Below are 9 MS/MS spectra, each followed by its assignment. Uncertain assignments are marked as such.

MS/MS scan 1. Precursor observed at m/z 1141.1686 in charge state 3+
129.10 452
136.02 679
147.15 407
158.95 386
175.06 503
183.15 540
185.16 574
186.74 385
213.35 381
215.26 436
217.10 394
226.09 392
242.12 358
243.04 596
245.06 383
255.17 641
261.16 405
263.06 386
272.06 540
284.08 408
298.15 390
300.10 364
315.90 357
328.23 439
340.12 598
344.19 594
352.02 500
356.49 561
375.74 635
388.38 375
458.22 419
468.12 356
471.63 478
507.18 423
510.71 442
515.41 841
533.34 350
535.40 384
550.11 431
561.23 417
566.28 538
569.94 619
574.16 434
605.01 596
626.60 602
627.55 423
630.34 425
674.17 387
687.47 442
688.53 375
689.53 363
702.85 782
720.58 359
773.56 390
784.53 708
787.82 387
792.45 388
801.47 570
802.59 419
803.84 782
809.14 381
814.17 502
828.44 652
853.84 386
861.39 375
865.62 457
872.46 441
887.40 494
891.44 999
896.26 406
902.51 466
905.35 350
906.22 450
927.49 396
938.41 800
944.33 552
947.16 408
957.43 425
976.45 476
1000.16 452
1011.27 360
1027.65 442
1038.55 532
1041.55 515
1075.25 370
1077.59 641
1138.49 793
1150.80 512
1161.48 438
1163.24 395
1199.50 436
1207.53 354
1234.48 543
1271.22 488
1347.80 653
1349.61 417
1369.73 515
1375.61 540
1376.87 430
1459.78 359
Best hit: no confident match

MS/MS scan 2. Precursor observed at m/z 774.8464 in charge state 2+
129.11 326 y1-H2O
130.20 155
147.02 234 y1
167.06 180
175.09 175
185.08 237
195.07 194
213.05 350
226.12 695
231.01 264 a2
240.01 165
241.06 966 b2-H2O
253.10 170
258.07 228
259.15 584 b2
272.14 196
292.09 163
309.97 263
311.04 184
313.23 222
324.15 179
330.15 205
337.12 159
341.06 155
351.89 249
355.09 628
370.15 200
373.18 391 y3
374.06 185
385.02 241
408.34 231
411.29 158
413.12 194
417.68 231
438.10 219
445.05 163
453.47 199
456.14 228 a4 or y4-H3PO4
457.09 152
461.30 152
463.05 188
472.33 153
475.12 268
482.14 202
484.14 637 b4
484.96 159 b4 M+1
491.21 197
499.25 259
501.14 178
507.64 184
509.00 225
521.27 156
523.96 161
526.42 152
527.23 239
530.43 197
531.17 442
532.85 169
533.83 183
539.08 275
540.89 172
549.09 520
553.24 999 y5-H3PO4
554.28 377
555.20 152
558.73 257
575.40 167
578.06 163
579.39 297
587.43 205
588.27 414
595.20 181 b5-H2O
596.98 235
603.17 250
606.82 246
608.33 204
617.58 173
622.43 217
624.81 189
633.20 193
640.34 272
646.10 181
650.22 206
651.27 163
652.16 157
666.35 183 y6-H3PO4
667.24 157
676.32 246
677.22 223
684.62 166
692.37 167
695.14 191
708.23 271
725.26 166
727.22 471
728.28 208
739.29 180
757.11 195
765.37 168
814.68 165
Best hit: EEPQETAIPT(ph)PEK
Confidence: 98%
Backbone bonds with an ion: 4 of 12
Protein match: Mediator of DNA damage checkpoint protein 1 (Mdc1, Q5PSV9)
Stretches of unproven order: P3-Q4, E5-T10, P11-E12

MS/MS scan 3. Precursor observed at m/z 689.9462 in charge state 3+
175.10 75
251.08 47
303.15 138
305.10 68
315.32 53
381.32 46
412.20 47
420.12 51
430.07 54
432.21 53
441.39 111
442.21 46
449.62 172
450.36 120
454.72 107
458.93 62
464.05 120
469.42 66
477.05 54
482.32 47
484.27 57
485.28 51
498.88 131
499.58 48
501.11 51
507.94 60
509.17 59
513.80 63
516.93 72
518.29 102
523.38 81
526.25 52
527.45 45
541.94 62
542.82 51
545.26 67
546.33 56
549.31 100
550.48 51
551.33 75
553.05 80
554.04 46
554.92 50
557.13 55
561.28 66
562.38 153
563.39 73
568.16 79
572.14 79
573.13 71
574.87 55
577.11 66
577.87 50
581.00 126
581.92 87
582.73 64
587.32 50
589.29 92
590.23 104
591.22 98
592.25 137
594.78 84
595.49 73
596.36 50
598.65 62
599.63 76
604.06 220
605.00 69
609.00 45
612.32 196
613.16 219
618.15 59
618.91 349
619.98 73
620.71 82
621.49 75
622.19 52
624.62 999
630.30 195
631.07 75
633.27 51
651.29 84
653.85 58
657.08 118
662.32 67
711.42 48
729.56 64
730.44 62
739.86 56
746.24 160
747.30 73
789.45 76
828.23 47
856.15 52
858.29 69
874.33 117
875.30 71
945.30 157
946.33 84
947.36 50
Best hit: unassigned

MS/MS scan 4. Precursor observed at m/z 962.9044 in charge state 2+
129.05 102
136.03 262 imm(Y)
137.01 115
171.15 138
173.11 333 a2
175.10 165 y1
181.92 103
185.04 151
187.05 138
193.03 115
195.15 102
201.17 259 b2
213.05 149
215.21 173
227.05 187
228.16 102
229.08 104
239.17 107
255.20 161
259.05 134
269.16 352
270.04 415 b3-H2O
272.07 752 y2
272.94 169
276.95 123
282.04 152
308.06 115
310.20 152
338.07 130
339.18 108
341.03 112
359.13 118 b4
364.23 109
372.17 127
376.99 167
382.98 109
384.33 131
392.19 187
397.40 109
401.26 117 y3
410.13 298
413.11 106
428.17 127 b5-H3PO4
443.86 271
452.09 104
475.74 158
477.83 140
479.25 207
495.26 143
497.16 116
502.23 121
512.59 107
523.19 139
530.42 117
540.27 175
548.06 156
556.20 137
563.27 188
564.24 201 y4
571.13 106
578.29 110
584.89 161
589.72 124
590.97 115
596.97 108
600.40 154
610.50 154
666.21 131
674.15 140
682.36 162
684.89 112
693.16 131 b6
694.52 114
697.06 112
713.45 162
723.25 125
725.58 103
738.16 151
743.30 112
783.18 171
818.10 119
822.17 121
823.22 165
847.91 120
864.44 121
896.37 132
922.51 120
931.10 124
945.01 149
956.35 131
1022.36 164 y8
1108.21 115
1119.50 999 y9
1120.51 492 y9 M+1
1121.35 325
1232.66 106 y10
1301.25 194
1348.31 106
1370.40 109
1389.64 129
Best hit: TVSAS(ph)S(ph)LPSLEEYEPR
Confidence: 60%
Competing matches: TVS(ph)ASS(ph)LPSLEEYEPR (confidence 30%)
Too few site-determining ions to place the modification firmly.
Protein match: Probable helicase with zinc finger domain (Helz, Q6DFV5)

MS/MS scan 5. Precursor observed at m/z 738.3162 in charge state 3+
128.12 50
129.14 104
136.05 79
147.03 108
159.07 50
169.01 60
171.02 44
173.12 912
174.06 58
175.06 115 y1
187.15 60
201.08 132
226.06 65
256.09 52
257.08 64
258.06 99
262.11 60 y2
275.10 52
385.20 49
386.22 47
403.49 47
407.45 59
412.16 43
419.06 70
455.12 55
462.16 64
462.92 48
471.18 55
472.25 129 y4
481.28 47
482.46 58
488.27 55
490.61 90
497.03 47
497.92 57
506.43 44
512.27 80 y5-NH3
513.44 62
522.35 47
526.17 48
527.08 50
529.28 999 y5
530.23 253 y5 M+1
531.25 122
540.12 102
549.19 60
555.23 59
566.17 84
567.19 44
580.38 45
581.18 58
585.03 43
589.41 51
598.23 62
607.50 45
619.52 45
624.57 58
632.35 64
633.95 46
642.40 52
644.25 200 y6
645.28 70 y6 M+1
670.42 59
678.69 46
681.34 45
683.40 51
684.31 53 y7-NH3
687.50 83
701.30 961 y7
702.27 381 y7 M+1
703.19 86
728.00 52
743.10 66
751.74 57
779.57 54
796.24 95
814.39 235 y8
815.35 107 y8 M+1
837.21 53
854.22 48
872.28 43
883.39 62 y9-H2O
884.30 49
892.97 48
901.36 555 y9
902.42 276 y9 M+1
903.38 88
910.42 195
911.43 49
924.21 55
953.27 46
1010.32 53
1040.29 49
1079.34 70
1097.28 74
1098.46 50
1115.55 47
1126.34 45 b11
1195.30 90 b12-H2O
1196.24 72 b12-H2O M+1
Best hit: S(ph)SSGSEHSTEGSVSLGDGPLSR
Confidence: 20%
Competing matches: SS(ph)SGSEHSTEGSVSLGDGPLSR (confidence 20%); SSSGS(ph)EHSTEGSVSLGDGPLSR (confidence 15%); SSS(ph)GSEHSTEGSVSLGDGPLSR (confidence 15%); something else (confidence 30%)
Too few site-determining ions to place the modification firmly.

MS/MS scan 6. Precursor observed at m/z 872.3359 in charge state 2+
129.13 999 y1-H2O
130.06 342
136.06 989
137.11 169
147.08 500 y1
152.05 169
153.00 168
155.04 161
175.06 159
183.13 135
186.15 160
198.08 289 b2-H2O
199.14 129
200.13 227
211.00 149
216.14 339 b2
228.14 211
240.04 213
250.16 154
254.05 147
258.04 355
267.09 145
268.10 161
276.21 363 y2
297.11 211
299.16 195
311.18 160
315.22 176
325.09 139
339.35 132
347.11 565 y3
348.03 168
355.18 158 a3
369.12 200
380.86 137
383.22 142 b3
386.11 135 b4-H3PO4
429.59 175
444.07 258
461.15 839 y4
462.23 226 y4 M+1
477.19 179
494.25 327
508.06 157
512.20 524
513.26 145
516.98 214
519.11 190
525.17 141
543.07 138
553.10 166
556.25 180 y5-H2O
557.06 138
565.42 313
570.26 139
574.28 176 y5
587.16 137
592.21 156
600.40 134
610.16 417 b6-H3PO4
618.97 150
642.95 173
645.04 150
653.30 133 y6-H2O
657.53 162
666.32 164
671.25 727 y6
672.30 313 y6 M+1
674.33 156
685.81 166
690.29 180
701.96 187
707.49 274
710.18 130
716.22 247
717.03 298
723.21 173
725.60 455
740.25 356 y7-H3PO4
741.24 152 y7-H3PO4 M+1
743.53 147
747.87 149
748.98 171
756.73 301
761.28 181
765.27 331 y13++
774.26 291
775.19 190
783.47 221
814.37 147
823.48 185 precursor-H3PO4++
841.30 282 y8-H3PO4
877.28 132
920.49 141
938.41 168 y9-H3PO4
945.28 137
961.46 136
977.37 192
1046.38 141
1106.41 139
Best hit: KSS(ph)TGS(ph)PTS(ph)PINAEK
Confidence: 50%
Competing matches: KSST(ph)GS(ph)PTS(ph)PINAEK (confidence 25%); KS(ph)STGS(ph)PTS(ph)PINAEK (confidence 5%); something else (confidence 20%)
Too few site-determining ions to place the modification firmly.
Protein match: Myosin light chain kinase, smooth muscle (Mylk, Q6PDN3)

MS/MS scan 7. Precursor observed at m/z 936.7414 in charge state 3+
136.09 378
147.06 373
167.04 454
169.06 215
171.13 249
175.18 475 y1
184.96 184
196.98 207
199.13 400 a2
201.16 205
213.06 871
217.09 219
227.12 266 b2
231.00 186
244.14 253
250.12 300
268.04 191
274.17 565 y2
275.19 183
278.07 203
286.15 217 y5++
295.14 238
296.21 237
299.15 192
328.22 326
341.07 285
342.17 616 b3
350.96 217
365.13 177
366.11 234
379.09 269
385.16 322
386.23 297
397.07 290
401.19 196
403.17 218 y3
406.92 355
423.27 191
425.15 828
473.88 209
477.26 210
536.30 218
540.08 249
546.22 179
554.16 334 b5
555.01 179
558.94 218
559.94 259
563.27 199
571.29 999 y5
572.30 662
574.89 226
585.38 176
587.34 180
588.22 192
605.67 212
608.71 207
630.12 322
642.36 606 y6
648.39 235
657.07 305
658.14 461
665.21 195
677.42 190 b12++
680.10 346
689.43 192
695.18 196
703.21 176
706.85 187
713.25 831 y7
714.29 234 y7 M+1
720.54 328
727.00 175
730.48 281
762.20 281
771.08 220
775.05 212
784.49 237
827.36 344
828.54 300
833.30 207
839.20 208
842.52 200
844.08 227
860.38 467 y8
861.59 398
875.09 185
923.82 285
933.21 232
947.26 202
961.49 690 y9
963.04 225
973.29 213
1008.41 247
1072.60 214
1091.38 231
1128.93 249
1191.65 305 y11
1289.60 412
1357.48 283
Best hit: ILDPDPDPPS(ph)PES(ph)PTETFAAPAEVR
Confidence: 85%
Competing matches: ILDPDPDPPS(ph)PESPT(ph)ETFAAPAEVR (confidence 10%)
Too few site-determining ions to place the modification firmly.
Backbone bonds with an ion: 13 of 24
Protein match: Spindlin interactor and repressor of chromatin-binding protein (Spindoc, Q05AH6)
Stretches of unproven order: P4-D5, P6-E12, S13-P14, T15-E16, P21-A22

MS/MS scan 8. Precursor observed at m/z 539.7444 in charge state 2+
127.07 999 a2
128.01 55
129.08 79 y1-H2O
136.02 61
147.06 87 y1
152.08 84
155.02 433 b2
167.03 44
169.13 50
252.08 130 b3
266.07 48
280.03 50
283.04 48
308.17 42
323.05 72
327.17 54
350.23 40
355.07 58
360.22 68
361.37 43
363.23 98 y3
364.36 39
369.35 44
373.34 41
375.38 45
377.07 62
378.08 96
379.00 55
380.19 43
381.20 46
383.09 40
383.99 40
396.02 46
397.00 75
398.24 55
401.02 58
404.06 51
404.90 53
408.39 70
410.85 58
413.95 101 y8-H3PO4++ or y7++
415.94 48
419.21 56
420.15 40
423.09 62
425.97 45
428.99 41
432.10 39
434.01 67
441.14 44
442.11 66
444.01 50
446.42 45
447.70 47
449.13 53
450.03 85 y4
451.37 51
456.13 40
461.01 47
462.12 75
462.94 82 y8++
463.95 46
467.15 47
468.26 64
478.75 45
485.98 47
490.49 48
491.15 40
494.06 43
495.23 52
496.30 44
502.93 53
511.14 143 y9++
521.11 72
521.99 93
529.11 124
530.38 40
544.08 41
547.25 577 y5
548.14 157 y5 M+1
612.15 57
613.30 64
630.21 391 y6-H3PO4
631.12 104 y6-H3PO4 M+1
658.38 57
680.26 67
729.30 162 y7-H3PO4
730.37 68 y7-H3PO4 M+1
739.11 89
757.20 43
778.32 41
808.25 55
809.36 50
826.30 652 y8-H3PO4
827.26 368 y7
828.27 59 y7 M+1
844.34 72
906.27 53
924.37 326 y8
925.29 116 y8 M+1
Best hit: GPPVT(ph)PSSEK
Confidence: 99%
Backbone bonds with an ion: 7 of 9
Protein match: CLIP-associating protein 1 (Clasp1, Q80TV8)
Stretches of unproven order: V4-T5, S8-E9

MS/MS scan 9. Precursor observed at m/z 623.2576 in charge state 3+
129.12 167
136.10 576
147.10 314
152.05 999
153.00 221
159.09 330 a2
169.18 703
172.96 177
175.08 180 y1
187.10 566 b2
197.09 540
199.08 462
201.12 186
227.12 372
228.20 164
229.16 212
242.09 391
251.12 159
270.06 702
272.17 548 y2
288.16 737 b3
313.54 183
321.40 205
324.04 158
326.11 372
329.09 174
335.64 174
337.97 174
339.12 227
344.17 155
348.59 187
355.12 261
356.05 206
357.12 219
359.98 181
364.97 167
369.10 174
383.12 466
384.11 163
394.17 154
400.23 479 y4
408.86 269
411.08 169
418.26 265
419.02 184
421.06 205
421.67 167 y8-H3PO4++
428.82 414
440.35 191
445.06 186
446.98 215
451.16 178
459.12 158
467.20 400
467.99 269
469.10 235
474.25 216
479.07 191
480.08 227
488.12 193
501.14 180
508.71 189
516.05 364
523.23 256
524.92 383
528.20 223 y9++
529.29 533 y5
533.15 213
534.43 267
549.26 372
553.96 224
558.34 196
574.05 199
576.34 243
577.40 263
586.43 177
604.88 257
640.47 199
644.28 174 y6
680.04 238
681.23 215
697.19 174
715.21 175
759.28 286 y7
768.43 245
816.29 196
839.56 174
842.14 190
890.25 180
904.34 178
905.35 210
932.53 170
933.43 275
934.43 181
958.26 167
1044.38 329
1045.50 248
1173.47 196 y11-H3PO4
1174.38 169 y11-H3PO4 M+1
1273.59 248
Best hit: DATIPVESDT(ph)DDEGAPR
Confidence: 95%
Backbone bonds with an ion: 9 of 16
Protein match: 60S ribosomal export protein NMD3 (Nmd3, Q99L48)
Stretches of unproven order: D1-A2, I4-S8, D9-T10, G14-A15

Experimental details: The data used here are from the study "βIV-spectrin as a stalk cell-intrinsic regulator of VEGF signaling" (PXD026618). The origin of the sample is Mus musculus. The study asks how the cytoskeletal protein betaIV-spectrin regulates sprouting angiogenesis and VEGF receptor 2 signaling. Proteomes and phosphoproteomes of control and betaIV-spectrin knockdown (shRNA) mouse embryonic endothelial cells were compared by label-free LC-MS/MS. Cell lysates in-gel digested with trypsin or in-solution digested with sequential TiO2/Fe-NTA phosphopeptide enrichment (n=3 per group); nanoLC-ESI-MS/MS positive mode on Orbitrap Fusion Lumos; Mascot/Scaffold search, Progenesis label-free quantification. What were the spectra measured on? Orbitrap Fusion Lumos. The fragment scans are low resolution (about ±0.5 m/z).